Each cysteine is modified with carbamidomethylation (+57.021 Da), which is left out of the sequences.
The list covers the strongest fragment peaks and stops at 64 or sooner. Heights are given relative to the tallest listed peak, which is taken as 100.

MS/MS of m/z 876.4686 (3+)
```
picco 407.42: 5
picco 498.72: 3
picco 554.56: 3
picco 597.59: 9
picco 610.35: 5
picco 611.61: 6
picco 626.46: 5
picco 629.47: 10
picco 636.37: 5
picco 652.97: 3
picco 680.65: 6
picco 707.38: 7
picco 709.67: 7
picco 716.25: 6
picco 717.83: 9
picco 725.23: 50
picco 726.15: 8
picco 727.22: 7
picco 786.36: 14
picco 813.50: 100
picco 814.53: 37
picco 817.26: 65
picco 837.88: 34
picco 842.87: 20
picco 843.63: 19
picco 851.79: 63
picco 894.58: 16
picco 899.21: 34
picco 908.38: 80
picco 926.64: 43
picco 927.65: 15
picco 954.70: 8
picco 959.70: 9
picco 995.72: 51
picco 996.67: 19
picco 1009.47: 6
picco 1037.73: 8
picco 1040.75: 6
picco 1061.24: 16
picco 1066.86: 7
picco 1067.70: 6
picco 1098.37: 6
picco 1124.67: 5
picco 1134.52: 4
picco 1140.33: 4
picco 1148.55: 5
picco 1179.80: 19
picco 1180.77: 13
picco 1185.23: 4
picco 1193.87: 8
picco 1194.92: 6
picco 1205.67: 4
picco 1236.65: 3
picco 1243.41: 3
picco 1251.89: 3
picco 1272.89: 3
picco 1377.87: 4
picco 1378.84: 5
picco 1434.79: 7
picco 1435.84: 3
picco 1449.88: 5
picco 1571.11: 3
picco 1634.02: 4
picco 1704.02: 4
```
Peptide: RPS(fo)ANGTGILPSPTGPGILPSPAQGTR
Match confidence: very low
Next best: (fo)-RPSANGTGILPSPTGPGILPSPAQGTR, very low; (fo)-RPSANGTGLLPSPTGPGILPSPAQGTR, very low
Precursor neutral mass: 2626.384 Da
Ion assignments, assuming the first:
y_6	629.47
y_8	813.50
y_8(2+)	407.42
y_9	926.64
y_12	1193.87
y_12(2+)	597.59
y_15(2+)	725.23
y_17(2+)	817.26
y_21(2+)	1009.47
y_22(2+)	1037.73
b_10	995.72
b_12	1179.80
b_14	1377.87
b_15	1434.79
b_15(2+)	717.83
b_18(2+)	851.79
b_19(2+)	908.38
b_14-H2O(2+)	680.65
b_19-H2O(2+)	899.21
b_17-H2O(2+) or b_17-NH3(2+)	786.36
b_18-H2O(2+) or b_18-NH3(2+)	842.87
y_8 iso1	814.53
y_9 iso1	927.65
b_10 iso1	996.67
b_12 iso1	1180.77
y_12 iso1	1194.92
b_15 iso1	1435.84

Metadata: Species sampled: Arabidopsis thaliana. Peptides were generated by digestion with trypsin. Acquisition instrument: LTQ Orbitrap Velos. MS2 resolution: low (0.5 m/z tolerance).